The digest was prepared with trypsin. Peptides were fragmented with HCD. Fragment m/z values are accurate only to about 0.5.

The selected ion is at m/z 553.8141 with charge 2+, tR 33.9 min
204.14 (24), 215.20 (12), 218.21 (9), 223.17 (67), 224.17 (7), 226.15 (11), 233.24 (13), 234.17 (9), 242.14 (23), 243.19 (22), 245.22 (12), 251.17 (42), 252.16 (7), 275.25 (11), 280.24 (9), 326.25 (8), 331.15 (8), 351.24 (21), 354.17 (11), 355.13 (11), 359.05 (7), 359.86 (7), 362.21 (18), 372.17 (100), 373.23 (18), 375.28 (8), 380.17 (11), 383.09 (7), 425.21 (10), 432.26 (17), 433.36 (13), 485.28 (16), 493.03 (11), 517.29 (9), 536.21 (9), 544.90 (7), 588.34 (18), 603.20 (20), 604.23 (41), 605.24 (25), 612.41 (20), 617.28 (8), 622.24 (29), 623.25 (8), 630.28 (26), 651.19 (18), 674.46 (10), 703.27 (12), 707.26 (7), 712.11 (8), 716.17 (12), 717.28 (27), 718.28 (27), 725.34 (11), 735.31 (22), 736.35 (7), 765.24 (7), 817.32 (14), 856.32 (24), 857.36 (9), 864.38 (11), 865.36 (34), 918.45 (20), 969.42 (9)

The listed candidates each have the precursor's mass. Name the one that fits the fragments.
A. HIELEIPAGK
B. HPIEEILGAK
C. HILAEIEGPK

Candidate A: HIELEIPAGK.

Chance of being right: 99%
Matched peaks:
y2+ 204.14
a2+ 223.17
b2+ 251.17
y3+ 275.25
y4-H2O+ 354.17
b3-H2O+ 362.21
y4+ 372.17
y4+ M+1 373.23
b3+ 380.17
y5+ 485.28
precursor-H2O++ 544.90
b5-H2O+ 604.23
b5+ 622.24
b5+ M+1 623.25
b6-H2O+ 717.28
b6+ 735.31
b6+ M+1 736.35
y8+ 856.32
y8+ M+1 857.36
y9+ 969.42